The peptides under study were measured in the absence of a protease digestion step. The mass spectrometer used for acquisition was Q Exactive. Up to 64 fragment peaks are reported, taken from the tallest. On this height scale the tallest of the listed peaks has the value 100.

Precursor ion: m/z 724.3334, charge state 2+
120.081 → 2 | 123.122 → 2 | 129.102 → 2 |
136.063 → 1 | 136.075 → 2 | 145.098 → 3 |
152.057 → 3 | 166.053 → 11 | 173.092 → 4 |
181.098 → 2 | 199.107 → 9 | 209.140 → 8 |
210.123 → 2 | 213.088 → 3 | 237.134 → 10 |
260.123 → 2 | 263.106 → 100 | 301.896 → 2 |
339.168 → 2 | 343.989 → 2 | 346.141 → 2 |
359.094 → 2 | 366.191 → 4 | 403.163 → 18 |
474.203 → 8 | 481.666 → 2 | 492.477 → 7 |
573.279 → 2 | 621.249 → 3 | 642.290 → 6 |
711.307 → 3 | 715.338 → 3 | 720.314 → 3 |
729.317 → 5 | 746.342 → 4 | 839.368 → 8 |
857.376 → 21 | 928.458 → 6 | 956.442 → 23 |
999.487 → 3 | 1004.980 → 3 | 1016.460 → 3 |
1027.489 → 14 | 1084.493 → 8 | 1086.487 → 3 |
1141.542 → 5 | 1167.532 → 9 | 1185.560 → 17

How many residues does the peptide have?
13 residues long.

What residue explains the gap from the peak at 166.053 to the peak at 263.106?
The interval measures 97.053 and matches proline (P), residue mass 97.053.

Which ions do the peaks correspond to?
120.081 is immonium F, 166.053 is y(1), 199.107 is y(2)-CH4SO, 209.140 is a(2), 237.134 is b(2), 263.106 is y(2), 346.141 is y(3)-H2O, 366.191 is b(3)-H2O, 403.163 is y(4)-H2O, 474.203 is y(5)-H2O, 573.279 is y(6)-H2O, 642.290 is b(5), 711.307 is b(6)-H2O, 729.317 is b(6), 839.368 is b(7)-H2O, 857.376 is b(7), 956.442 is b(8), 999.487 is a(9), 1027.489 is b(9), 1084.493 is b(10), 1167.532 is b(11)-H2O, 1185.560 is b(11)

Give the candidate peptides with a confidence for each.
HVFEESQVAGTPM(+15.99)
Est. probability: 0.99

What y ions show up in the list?
y1 and y2.

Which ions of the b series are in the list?
b2, b5, b6, b7, b8, b9, b10 and b11.